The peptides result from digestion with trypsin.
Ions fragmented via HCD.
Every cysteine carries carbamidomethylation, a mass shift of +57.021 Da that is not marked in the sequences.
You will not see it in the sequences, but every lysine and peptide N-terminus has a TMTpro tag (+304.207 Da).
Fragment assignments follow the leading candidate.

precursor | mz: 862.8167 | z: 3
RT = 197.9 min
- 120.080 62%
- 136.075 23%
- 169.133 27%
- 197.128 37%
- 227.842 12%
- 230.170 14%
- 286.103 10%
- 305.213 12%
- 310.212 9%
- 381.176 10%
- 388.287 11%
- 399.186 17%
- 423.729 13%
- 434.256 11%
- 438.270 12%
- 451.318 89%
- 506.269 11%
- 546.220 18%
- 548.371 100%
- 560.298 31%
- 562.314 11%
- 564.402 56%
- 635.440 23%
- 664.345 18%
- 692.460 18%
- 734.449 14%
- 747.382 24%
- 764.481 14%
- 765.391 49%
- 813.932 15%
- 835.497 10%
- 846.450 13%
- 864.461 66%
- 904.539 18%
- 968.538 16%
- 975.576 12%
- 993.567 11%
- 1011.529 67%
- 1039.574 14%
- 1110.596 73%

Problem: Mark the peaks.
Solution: [(451.318, "y1"), (1110.596, "b7"), (1011.529, "b6"), (864.461, "b5"), (120.080, "immonium F"), (564.402, "y2"), (765.391, "b4"), (197.128, "int VP"), (169.133, "int VP-CO"), (747.382, "b4-H2O"), (635.440, "y3"), (664.345, "b3"), (904.539, "y6-CH4SO"), (968.538, "y6"), (1039.574, "y7"), (764.481, "y4"), (846.450, "b5-H2O"), (975.576, "y7-CH4SO"), (305.213, "cleaved tag"), (438.270, "int PVIQ"), (434.256, "b1"), (310.212, "int PVI")]

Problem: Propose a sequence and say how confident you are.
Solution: ETETVFVPVIQAGM[+15.9949]EALK
Conf.: 0.99